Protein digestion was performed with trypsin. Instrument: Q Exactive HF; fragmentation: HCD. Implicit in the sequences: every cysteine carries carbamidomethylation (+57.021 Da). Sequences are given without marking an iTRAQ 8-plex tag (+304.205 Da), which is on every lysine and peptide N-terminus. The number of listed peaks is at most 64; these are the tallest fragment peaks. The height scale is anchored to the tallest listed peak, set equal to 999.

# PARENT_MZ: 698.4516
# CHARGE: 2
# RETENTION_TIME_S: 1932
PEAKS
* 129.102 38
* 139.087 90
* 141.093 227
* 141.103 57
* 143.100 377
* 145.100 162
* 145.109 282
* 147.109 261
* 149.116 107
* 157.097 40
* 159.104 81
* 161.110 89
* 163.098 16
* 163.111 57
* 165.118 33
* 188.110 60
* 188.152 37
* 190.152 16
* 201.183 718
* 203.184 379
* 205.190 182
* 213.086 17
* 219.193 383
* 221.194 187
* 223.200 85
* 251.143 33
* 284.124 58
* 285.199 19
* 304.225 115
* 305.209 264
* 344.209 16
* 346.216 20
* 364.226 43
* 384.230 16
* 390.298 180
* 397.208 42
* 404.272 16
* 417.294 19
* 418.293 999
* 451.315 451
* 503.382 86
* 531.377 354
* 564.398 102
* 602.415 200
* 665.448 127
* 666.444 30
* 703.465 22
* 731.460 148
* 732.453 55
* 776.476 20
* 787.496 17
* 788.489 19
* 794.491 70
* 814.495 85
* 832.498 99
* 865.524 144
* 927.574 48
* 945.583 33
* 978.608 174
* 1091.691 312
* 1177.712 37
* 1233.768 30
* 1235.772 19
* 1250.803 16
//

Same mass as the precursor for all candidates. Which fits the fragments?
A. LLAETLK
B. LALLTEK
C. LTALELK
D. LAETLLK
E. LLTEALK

A

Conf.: near certain
Ions assigned: intact tag (305.21) | a1 (390.30) | b1 (418.29) | y1 (451.32) | a2 (503.38) | b2 (531.38) | y2 (564.40) | b3 (602.42) | y3 (665.45) | a4 (703.47) | b4 (731.46) | y4-H2O (776.48) | y4 (794.49) | b5-H2O (814.50) | b5 (832.50) | y5 (865.52) | b6-H2O (927.57) | b6 (945.58) | y6 (978.61)